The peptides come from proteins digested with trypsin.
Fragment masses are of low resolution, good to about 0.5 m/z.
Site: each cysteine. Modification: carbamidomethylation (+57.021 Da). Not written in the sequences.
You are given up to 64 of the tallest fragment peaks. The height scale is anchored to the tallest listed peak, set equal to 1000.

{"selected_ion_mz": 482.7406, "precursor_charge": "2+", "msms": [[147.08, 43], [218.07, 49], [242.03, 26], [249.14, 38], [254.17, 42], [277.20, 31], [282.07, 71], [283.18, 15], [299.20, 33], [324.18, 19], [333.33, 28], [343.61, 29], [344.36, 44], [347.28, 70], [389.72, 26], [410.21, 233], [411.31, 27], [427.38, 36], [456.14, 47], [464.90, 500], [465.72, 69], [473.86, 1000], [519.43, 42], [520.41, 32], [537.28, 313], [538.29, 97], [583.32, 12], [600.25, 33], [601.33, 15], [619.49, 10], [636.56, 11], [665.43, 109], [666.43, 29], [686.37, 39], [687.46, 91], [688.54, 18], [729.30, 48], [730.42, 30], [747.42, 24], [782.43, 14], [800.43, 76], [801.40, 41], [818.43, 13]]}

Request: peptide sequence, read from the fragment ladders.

Precursor: m/z 482.7406; charge: 2+; neutral mass: 963.467 Da.

y ladder, read from the C-terminal end, beginning with water plus a proton (19.018):
y1 147.08: +128.06 = K/Q
y2 218.07: +70.99 = A
y3 347.28: +129.21 = E
y? 537.28: +190.00 = an unassigned stretch
y? 665.43: +128.15 = K/Q
Last y -> MH+ (whole peptide): 299.04 = possibly L/I + W (order not shown)

These steps get as far as [299.04 Da](K/Q)[190.00 Da]EA(K/Q), leaving the gaps open.

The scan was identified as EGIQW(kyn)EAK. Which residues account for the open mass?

Gap 299.04 -> EGI (299.148)
Gap 190.00 -> W(kyn) (190.074)
Its calculated mass is 963.466 Da, and the precursor gives 963.467.

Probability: 90%
Matched peaks: 147.08 is y1 | 218.07 is y2 | 282.07 is b3-H2O | 333.33 is y5^2 | 347.28 is y3 | 389.72 is y6^2 | 410.21 is b4-H2O | 473.86 is precursor-H2O^2 | 537.28 is y4 | 538.29 is y4 13C | 600.25 is b5-H2O | 665.43 is y5 | 666.43 is y5 13C | 729.30 is b6-H2O | 747.42 is b6 | 800.43 is b7-H2O